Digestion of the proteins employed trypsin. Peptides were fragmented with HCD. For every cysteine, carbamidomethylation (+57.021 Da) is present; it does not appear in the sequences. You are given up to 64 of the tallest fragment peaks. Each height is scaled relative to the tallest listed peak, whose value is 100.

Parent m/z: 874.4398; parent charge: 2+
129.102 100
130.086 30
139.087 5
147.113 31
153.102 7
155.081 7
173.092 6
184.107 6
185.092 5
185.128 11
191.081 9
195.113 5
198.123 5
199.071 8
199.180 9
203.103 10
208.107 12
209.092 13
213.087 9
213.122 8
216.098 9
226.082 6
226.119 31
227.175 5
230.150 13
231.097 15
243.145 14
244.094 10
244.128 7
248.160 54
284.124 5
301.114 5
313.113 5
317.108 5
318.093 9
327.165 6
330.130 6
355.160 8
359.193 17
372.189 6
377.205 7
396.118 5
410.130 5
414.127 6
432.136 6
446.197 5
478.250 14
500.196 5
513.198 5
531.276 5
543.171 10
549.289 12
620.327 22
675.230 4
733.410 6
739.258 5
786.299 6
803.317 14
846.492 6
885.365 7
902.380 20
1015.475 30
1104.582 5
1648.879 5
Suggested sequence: KNEGGSDDVIIAATETK
Confidence in the match: secure
Share of listed intensity explained: 78%; Cleavages seen: 11 of 16
Peak labels:
ion	m/z
y1-H2O	129.102
y1-NH3	130.086
y1	147.113
AT-H2O internal	155.081
AT internal	173.092
IA internal	185.128
II-CO internal	199.180
TE-CO internal	203.103
TE-H2O internal	213.087
NE-CO internal	216.098
NE-H2O internal	226.082
b2-NH3	226.119
II internal	227.175
y2-H2O	230.150
TE internal	231.097
b2	243.145
NE internal	244.094
AAT internal	244.128
y2	248.160
NEG internal	301.114
GGSD internal	317.108
SDD internal	318.093
DDV internal	330.130
b3-NH3	355.160
y3-H2O	359.193
b3	372.189
y3	377.205
y4	478.250
y5-H2O	531.276
y5	549.289
y6	620.327
y7	733.410
b8-NH3	786.299
b8	803.317
y8	846.492
b9-NH3	885.365
b9	902.380
b10	1015.475